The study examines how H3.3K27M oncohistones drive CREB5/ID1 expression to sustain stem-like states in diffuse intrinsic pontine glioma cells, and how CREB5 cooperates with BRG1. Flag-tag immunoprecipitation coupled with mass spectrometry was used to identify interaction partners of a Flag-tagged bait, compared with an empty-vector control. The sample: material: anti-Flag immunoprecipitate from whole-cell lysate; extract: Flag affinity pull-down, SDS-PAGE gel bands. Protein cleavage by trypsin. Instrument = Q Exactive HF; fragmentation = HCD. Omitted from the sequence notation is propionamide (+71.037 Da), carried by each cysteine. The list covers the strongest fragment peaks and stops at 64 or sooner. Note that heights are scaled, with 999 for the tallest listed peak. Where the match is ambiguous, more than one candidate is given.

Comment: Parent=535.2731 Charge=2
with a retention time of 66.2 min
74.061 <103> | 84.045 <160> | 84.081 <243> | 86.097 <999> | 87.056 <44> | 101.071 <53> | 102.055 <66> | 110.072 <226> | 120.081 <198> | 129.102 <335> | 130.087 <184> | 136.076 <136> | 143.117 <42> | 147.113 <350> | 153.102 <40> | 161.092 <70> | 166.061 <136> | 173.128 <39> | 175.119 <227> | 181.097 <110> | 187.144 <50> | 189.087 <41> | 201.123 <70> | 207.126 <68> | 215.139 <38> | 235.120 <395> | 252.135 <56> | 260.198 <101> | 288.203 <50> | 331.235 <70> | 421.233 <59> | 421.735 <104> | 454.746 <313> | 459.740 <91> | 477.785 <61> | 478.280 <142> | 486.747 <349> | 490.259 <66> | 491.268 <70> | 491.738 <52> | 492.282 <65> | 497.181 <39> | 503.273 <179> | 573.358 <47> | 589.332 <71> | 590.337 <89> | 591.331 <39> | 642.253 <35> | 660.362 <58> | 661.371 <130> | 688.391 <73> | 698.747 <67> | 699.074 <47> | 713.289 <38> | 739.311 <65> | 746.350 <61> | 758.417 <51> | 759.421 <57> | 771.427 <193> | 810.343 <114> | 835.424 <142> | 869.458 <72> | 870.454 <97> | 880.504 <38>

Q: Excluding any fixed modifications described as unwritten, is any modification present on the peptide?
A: Yes, the following: oxidation on M3.

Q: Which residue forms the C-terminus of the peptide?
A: Lysine (K)

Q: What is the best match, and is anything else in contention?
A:
* PHM[+15.9949]DIEALK	0.99

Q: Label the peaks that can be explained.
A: 86.10 -> Imm-L/I, 235.12 -> b2, 147.11 -> y1, 486.75 -> y8²⁺, 129.10 -> y1-H2O, 454.75 -> y8-CH4SO²⁺, 84.08 -> Imm-K-NH3, 110.07 -> Imm-H, 771.43 -> y7-CH4SO, 130.09 -> y1-NH3, 503.27 -> parent-CH4SO²⁺, 84.05 -> Imm-E-H2O, 835.42 -> y7, 810.34 -> b7, 260.20 -> y2, 688.39 -> y6, 331.24 -> y3, 207.13 -> a2, 102.06 -> Imm-E, 739.31 -> b6, 746.35 -> b7-CH4SO, 573.36 -> y5, 497.18 -> b4

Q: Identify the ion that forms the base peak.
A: m/z 86.097 is Imm-L/I: the immonium ion of leucine or isoleucine.

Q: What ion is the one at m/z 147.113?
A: m/z 147.113 is due to y1, that is, the last residue (K), charge 1+.

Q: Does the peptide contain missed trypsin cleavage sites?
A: None.

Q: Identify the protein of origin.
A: Large ribosomal subunit protein uL1 (RPL10A, P62906), residues 83 to 91.